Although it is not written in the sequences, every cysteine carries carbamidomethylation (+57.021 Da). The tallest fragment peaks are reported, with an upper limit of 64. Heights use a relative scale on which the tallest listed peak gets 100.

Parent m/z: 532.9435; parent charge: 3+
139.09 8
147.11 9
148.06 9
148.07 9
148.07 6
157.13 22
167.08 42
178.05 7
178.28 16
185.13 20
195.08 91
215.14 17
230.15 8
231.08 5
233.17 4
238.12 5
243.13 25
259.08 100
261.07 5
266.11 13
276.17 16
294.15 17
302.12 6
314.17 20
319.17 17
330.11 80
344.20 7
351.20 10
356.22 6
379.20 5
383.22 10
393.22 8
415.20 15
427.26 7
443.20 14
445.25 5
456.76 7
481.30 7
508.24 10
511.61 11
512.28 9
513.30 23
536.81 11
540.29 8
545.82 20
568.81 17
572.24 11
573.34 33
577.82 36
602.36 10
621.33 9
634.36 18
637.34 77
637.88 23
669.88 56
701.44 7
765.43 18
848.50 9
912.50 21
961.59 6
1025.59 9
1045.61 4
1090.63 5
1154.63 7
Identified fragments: 147.11 is y1 | 294.15 is y2 | 393.22 is y3 | 540.29 is y4 | 637.34 is y5 | 319.17 is y5(2+) | 765.43 is y6 | 383.22 is y6(2+) | 912.50 is y7 | 456.76 is y7(2+) | 1025.59 is y8 | 513.30 is y8(2+) | 1154.63 is y9 | 577.82 is y9(2+) | 634.36 is y10(2+) | 669.88 is y11(2+) | 259.08 is b2 | 330.11 is b3 | 443.20 is b4 | 572.24 is b5 | 230.15 is y2-CH4SO | 573.34 is y5-CH4SO | 701.44 is y6-CH4SO | 848.50 is y7-CH4SO | 961.59 is y8-CH4SO | 481.30 is y8-CH4SO(2+) | 1090.63 is y9-CH4SO | 545.82 is y9-CH4SO(2+) | 568.81 is y9-H2O(2+) | 602.36 is y10-CH4SO(2+) | 637.88 is y11-CH4SO(2+) | 195.08 is b2-CH4SO | 266.11 is b3-CH4SO | 379.20 is b4-CH4SO | 508.24 is b5-CH4SO | 621.33 is b6-CH4SO | 231.08 is a2 | 302.12 is a3 | 415.20 is a4 | 511.61 is parent-CH4SO(3+) | 157.13 is int(AL-CO) | 185.13 is int(AL) | 215.14 is int(LE-CO) | 243.13 is int(LE) | 276.17 is int(FK) | 314.17 is int(ALE) | 344.20 is int(PFV) | 356.22 is int(LEL) | 427.26 is int(ALEL)
Best candidate: (-17.03)-QM(+15.99)ALELFKPFVM(+15.99)K - secure, 99%
Mods: cyclisation to pyroglutamate on the N-terminus, oxidation on M2 and oxidation on M12
Molecular formula: C75H117N15O19S2
Calculated monoisotopic mass: 1595.8092 Da
Precursor mass error: -0.3 ppm
Backbone bonds with an ion: 11 of 12
Precursor neutral mass: 1595.809 Da

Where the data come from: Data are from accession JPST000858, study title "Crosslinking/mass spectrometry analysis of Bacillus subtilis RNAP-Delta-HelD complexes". Conditions of this sample: organism: Bacillus subtilis; material: purified RNA polymerase complex; genotype: RNAP from helD and rpoE (delta) deletion strain; treatment: delta and HelD added; extract: SEC-enriched crosslinked peptides; fraction: SEC fraction 8. Protein cleavage by trypsin. Instrument: Orbitrap Fusion Lumos.